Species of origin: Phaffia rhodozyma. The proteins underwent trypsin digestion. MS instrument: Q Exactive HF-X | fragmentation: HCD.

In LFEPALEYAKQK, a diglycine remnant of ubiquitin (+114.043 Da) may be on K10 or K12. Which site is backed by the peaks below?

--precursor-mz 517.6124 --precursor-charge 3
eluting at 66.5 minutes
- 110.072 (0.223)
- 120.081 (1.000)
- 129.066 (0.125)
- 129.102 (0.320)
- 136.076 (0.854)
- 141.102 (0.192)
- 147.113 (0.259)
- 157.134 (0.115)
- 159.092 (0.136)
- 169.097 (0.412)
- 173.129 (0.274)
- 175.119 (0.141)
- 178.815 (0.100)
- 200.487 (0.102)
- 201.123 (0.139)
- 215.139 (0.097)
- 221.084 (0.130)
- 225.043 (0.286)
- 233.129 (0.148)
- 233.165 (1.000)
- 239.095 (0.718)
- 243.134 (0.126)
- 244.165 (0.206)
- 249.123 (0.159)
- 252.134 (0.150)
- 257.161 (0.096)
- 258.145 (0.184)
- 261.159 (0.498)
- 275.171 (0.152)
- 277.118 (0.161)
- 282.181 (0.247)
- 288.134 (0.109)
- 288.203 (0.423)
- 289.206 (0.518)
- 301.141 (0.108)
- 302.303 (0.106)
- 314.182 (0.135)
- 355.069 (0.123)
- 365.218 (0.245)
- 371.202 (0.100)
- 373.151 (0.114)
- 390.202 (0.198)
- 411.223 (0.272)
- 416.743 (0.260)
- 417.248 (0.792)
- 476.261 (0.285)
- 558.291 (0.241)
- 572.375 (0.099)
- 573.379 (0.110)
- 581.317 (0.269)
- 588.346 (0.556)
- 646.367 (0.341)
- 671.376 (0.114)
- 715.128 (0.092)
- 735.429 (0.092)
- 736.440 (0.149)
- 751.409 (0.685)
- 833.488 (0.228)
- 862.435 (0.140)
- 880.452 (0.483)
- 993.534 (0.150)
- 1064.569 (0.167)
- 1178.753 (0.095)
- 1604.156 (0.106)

The fragment evidence, y(1) at 147.113 and y(2) at 275.171, agrees with K10 but not with K12. site: K10 | peptide: LFEPALEYAK[+114.0429]QK.

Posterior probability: 0.99
What each peak is:
Imm-F 120.081
y(1)-H2O 129.102
Imm-Y 136.076
int(PA-CO) 141.102
y(1) 147.113
int(PA) 169.097
int(LE-CO) 215.139
a(2) 233.165
int(LE) 243.134
int(FE-CO) 249.123
y(2)-H2O 257.161
y(2)-NH3 258.145
b(2) 261.159
y(2) 275.171
int(FE) 277.118
int(PAL) 282.181
int(AK[+114.0429]) 314.182
int(K[+114.0429]Q) 371.202
b(3) 390.202
int(EPAL) 411.223
b(5) 558.291
y(9) 2+ 581.317
y(4) 588.346
b(6) 671.376
y(5) 751.409
y(6)-H2O 862.435
y(6) 880.452
y(7) 993.534
y(8) 1064.569